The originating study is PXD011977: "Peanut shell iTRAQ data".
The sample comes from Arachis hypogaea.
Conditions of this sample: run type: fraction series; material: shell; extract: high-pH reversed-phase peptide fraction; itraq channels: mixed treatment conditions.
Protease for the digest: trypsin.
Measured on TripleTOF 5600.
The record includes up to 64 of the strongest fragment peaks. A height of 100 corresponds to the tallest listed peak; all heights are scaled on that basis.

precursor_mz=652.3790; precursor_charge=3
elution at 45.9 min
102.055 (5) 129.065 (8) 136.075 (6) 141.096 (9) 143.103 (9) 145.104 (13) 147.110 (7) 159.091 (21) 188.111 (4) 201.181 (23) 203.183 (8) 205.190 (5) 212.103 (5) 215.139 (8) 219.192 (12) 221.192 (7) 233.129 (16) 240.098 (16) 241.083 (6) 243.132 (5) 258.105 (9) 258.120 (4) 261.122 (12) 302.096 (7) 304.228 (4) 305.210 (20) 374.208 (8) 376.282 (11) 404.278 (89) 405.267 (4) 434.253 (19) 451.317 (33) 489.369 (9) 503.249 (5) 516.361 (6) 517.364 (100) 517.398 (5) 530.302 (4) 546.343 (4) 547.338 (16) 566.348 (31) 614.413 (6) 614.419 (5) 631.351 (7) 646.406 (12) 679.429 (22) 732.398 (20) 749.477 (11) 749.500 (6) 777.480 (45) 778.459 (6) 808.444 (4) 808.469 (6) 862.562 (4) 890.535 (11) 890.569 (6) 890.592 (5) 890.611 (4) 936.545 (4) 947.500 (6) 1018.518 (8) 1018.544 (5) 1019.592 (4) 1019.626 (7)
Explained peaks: 102.055 is immonium E | 136.075 is immonium Y | 215.139 is internal LE-CO | 233.129 is internal PY-CO | 243.132 is internal LE | 261.122 is internal PY | 305.210 is cleaved tag | 374.208 is internal LPY | 376.282 is a1+ | 404.278 is b1+ | 451.317 is y1+ | 489.369 is a2+ | 503.249 is internal PYLE | 517.364 is b2+ | 566.348 is y2+ | 614.419 is b3+ | 679.429 is y3+ | 777.480 is b4+ | 808.469 is y4+ | 890.569 is b5+ | 1019.592 is b6+
Candidate peptides:
1. (itraq8)-VLPYLEQELDK(itraq8) (0.99)
Modified residues: an iTRAQ 8-plex tag on the N-terminus and an iTRAQ 8-plex tag on K11
Chemical formula: C76[13C]14H147N19[15N]2O26
Precursor mass error: -4.3 ppm
Intensity explained: 55%